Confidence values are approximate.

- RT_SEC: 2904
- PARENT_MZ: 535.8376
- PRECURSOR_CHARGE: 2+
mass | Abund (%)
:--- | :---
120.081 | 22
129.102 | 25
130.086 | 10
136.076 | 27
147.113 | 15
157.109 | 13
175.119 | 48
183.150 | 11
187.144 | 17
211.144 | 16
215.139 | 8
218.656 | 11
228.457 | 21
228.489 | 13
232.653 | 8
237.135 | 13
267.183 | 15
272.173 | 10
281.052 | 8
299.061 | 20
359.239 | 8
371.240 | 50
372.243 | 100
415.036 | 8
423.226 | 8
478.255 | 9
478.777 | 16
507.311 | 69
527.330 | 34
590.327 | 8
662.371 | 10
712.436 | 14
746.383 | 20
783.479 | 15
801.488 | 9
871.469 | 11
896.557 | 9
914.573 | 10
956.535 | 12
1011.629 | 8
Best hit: RITVLEALR (0.99)
Modified residues: none; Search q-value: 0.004; Peptide ends: one end was not made by the enzyme; Order not fixed by the main ion series: V4-E6
Explained peaks: 175.119 (y1 +R), 359.239 (y3 +AL), 801.488 (y7), 914.573 (y8 +I), 371.240 (b3 +RIT), 712.436 (b6 +VLE), 783.479 (b7 +A), 896.557 (b8 +L), 157.109 (y1-H2O), 527.330 (parent-NH3++)

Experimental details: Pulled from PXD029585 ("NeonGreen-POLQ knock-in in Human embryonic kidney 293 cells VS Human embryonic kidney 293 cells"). The analysed material came from Homo sapiens. Experimental condition: strain: HEK-293T; material: nuclear extract; extract: mNeonGreen-Trap immunoprecipitation. Enzyme: trypsin. Mass spectrometer Orbitrap Exploris 480, fragmentation HCD.